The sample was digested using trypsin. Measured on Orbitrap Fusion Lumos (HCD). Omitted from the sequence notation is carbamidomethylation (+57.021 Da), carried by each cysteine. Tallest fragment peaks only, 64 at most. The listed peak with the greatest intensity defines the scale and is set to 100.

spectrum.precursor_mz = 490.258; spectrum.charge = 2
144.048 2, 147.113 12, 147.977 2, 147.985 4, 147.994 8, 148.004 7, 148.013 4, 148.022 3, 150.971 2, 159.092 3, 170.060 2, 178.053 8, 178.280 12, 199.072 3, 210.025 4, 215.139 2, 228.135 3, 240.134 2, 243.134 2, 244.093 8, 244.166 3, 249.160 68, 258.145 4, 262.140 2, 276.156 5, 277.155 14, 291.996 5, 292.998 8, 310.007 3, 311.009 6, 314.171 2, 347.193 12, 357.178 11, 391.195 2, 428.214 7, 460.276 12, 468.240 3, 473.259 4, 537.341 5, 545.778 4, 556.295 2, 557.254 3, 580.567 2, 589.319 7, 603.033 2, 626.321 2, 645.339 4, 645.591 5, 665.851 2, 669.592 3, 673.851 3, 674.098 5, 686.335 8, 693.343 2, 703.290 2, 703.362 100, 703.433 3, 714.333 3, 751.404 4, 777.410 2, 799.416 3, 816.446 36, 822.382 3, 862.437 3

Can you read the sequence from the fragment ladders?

The precursor sits at m/z 490.258 with charge 2+, so the neutral mass is 978.501 Da.

y ions: C-terminus first, starting mass water plus a proton (19.018):
y1 147.113: +128.095 = K
y2 276.156: +129.043 = E
y3 347.193: +71.037 = A
y4 460.276: +113.083 = L/I
y5 589.319: +129.043 = E
y6 703.362: +114.043 = N
y7 816.446: +113.084 = L/I
Gap from the last y ion to MH+: 163.06 = Y

Here is the b series, read from the N-terminus and starting from a proton (1.007):
b2 277.155: +276.148 = a gap consistent with L/I + Y
b3 391.195: +114.040 = N

Peptide: YLNELAEK | calculated mass: 978.502 Da. The masses do not tell L from I, so that choice is not read from the ladders.

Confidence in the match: firm, 99%
Peaks accounted for:
ion	m/z
y1	147.11
int(EL-CO)	215.14
int(LN)	228.14
int(EL)	243.13
int(NE)	244.09
a2	249.16
y2-H2O	258.15
y2	276.16
b2	277.16
int(ELA)	314.17
y3	347.19
int(LNE)	357.18
b3	391.20
int(NELA)	428.21
y4	460.28
y5	589.32
y6-NH3	686.34
y6	703.36
y7-NH3	799.42
y7	816.45